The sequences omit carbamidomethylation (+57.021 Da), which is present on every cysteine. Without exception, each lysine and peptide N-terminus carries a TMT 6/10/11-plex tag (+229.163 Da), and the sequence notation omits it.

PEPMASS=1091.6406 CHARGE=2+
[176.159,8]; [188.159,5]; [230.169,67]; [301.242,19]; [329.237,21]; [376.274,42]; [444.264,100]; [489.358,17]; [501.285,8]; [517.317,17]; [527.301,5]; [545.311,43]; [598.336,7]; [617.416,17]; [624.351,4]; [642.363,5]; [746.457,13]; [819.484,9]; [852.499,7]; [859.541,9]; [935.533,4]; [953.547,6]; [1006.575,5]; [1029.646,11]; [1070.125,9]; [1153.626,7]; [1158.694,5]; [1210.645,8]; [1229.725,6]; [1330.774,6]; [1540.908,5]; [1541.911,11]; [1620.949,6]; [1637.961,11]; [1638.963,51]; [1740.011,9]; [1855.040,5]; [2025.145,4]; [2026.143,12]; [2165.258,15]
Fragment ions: 376.274 [y1 +K], 489.358 [y2 +I], 617.416 [y3 +Q], 746.457 [y4 +E], 859.541 [y5 +L], 1029.646 [y7 +GL], 1158.694 [y8 +E], 1229.725 [y9 +A], 1330.774 [y10 +T], 1540.908 [y12 +PL], 1637.961 [y13 +P], 819.484 [y13++], 329.237 [b1 +V], 444.264 [b2 +D], 545.311 [b3 +T], 642.363 [b4 +P], 852.499 [b6 +PL], 953.547 [b7 +T], 1153.626 [b9 +AE], 1210.645 [b10 +G], 527.301 [b3-H2O], 624.351 [b4-H2O], 935.533 [b7-H2O], 1006.575 [b8-H2O], 301.242 [a1], 517.317 [a3], 230.169 [whole tag]
Rank 1: VDTPPLTAEGLLEQIK, probability 0.99
Modifications: only the fixed ones
Molecular formula: C93[13C]8H170N20[15N]2O30
Calculated mass: 2181.2662 Da
Mass error: +0.2 ppm
Matched intensity: 76%
Backbone bonds with an ion: 14 of 15
Protein: 39S ribosomal protein L41, mitochondrial (NEMVEDRAFT_v1g233671, A7SWI0)
Location: 76-91
Organism: Nematostella vectensis

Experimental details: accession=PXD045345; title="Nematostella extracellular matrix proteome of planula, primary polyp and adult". Origin (species): Nematostella vectensis. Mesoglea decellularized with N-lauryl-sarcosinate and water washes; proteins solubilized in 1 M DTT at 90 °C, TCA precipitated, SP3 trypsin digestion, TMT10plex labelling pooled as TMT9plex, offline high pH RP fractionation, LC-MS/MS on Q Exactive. Sample conditions: material: decellularized mesoglea (extracellular matrix). The sample was digested using trypsin. Spectra from Q Exactive.